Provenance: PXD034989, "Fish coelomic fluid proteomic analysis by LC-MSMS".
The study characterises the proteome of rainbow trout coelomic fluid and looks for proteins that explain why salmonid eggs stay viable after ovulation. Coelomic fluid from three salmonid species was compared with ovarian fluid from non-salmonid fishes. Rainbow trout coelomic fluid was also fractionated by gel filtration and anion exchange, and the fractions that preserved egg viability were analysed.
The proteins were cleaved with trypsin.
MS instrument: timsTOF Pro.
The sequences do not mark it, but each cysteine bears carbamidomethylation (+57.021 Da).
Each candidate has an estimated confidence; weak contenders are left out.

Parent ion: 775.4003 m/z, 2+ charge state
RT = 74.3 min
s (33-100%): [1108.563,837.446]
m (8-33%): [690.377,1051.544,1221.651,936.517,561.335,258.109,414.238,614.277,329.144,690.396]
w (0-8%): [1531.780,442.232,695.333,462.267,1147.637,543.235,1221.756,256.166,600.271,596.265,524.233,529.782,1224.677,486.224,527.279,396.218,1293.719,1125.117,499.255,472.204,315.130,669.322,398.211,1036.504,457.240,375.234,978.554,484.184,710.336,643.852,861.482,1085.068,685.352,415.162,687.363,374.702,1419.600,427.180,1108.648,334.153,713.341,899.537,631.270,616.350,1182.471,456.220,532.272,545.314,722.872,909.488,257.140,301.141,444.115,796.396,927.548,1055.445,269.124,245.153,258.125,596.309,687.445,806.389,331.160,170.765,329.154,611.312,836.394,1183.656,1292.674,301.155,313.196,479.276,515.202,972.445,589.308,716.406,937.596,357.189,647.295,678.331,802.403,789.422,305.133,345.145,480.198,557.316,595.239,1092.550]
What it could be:
1) AGEALGDVFEVSSIR 0.99
PTMs: none; Theoretical neutral mass: 1548.7784 Da; Precursor error: +4.9 ppm; Share of listed intensity explained: 64%; Protein: Zgc:152830 (zgc:152830, A0A8C9Z9U1); Protein positions: 415-429; Measured neutral mass: 1548.786 Da
What each peak is: 258.109 b3, 329.144 b4, 375.234 y3, 414.238 a5, 442.232 b5, 462.267 y4, 499.255 b6, 561.335 y5, 596.265 b7-H2O, 614.277 b7, 685.352 a8, 690.377 y6, 695.333 b8-H2O, 713.341 b8, 837.446 y7, 936.517 y8, 1051.544 y9, 1108.563 y10, 1221.651 y11, 1292.674 y12